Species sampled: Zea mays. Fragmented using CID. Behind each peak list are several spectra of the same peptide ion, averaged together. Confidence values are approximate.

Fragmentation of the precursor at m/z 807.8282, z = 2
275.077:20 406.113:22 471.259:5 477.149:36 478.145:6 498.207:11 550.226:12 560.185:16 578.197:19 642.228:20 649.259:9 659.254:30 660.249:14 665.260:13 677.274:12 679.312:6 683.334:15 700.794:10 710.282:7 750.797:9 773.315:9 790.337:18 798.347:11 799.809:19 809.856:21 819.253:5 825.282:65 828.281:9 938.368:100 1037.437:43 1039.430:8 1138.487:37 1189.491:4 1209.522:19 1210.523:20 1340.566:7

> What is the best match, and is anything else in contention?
{"NC[+57.0215]MATVIC[+57.0215]DTC[+57.0215]GGR": "firm"}

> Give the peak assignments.
y5 (550.226), y6 +D (665.260), y7 +C[+57.0215] (825.282), y8 +I (938.368), y9 +V (1037.437), y10 +T (1138.487), y11 +A (1209.522), y12 +M (1340.566), y13 2+ +C[+57.0215] (750.797), b2 +NC[+57.0215] (275.077), b3 +M (406.113), b4 +A (477.149), b5 +T (578.197), b6 +V (677.274), b7 +I (790.337), b5-H2O (560.185), b6-H2O (659.254), b6-NH3 (660.249), b7-NH3 (773.315), b4 M+1 (478.145), y11 M+1 (1210.523)

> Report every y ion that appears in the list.
y5, y6, y7, y8, y9, y10, y11, y12 and y13.

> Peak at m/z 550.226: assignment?
m/z 550.226 is assigned as y5, that is, the last 5 residues (TCGGR), charge 1+.

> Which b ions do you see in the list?
b2, b3, b4, b5, b6 and b7.

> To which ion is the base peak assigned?
The ion at m/z 938.368 is y8, corresponding to the last 8 residues (ICDTCGGR), charge 1+.